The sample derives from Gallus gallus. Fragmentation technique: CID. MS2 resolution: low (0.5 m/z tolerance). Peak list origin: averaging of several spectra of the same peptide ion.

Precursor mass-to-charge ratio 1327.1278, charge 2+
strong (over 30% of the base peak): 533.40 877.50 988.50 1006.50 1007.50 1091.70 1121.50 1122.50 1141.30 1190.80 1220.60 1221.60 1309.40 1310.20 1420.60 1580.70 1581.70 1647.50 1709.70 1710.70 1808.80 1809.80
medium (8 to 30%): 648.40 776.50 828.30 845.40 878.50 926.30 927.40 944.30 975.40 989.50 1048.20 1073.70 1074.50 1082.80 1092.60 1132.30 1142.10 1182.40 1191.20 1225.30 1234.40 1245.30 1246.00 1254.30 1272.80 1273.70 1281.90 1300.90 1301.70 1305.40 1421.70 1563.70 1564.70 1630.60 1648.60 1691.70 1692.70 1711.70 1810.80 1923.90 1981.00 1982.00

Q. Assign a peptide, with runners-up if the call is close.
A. WSVVSNGDVEC(cam)TVVDETKDC(cam)IIK (confidence 99%)

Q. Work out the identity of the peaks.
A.
533.40  y4
648.40  y5
776.50  y6
828.30  b8-NH3
845.40  b8
877.50  y7
878.50  y7 isotope
926.30  b9-H2O
927.40  b9-NH3
944.30  b9
1006.50  y8
1007.50  y8 isotope
1048.20  y18^2+
1091.70  y19^2+
1121.50  y9
1122.50  y9 isotope
1141.30  y20^2+ or b20^2+
1190.80  y21^2+
1220.60  y10
1221.60  y10 isotope
1234.40  y22^2+
1254.30  b22^2+
1420.60  y12
1421.70  y12 isotope
1563.70  y13-NH3
1564.70  y13-NH3 isotope
1580.70  y13
1581.70  y13 isotope
1630.60  b15-NH3
1647.50  b15
1648.60  b15 isotope
1691.70  y14-H2O
1692.70  y14-H2O isotope
1709.70  y14
1710.70  y14 isotope
1808.80  y15
1809.80  y15 isotope
1923.90  y16
1981.00  y17
1982.00  y17 isotope

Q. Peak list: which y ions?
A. y4, y5, y6, y7, y8, y9, y10, y12, y13, y14, y15, y16, y17, y18, y19, y21 and y22.

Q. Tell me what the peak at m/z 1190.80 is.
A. m/z 1190.80 is identified as y21^2+, representing the last 21 residues (VVSNGDVECTVVDETKDCIIK), charge 2+.